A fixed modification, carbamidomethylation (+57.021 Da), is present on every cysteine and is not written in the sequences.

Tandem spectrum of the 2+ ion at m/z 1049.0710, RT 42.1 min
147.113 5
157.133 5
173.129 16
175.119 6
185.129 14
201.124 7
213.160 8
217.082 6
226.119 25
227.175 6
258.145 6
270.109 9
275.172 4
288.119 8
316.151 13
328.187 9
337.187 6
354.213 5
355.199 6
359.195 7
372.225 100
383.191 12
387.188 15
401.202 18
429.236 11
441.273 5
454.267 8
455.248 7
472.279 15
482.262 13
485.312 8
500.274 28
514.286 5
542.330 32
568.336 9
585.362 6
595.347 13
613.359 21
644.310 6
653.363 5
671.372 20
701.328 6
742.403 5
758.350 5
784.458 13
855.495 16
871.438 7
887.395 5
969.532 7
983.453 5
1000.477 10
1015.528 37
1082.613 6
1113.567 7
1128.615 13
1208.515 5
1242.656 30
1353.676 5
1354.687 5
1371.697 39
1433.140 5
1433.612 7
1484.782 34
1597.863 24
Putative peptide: LATDVLLENICALEGLPQK (firm, 99%)
Chemical formula: C92H157N23O30S; Calculated mass: 2096.1187 Da; Precursor mass error: +4.1 ppm; Explained intensity: 81%; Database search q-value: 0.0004; Precursor neutral mass: 2096.127 Da; Residues whose order the peaks leave open: L1-A2, T3-D4, E8-N9
Annotation:
147.113 5 y1
157.133 5 a2
173.129 16 n/a
175.119 6 n/a
185.129 14 b2
201.124 7 n/a
213.160 8 internal-VL
217.082 6 internal-TD
226.119 25 internal-PQ
227.175 6 internal-LL
258.145 6 y2-17
270.109 9 internal-ATD-18
275.172 4 y2
288.119 8 internal-ATD
316.151 13 internal-TDV
328.187 9 internal-DVL
337.187 6 n/a
354.213 5 y3-18
355.199 6 y3-17
359.195 7 n/a
372.225 100 y3
383.191 12 b4-18
387.188 15 internal-ATDV
401.202 18 b4
429.236 11 internal-TDVL
441.273 5 internal-DVLL
454.267 8 n/a
455.248 7 n/a
472.279 15 a5
482.262 13 b5-18
485.312 8 y4
500.274 28 b5
514.286 5 n/a
542.330 32 y5
568.336 9 n/a
585.362 6 a6
595.347 13 b6-18
613.359 21 b6
644.310 6 n/a
653.363 5 y6-18
671.372 20 y6
701.328 6 n/a
742.403 5 n/a
758.350 5 n/a
784.458 13 y7
855.495 16 n/a
871.438 7 n/a
887.395 5 n/a
969.532 7 b9
983.453 5 n/a
1000.477 10 n/a
1015.528 37 y9
1082.613 6 b10
1113.567 7 n/a
1128.615 13 y10
1208.515 5 n/a
1242.656 30 b11
1353.676 5 y12-18
1354.687 5 y12-18 isotope
1371.697 39 y12
1433.140 5 n/a
1433.612 7 n/a
1484.782 34 y13
1597.863 24 y14

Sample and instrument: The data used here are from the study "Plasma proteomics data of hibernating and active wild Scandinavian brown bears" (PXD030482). Sample species: Ursus arctos arctos. Sample details: material: blood plasma (EDTA); extract: 50K MWCO filter permeate. The enzyme used for digestion was trypsin. Spectra were acquired by HCD fragmentation; the instrument was Q Exactive HF.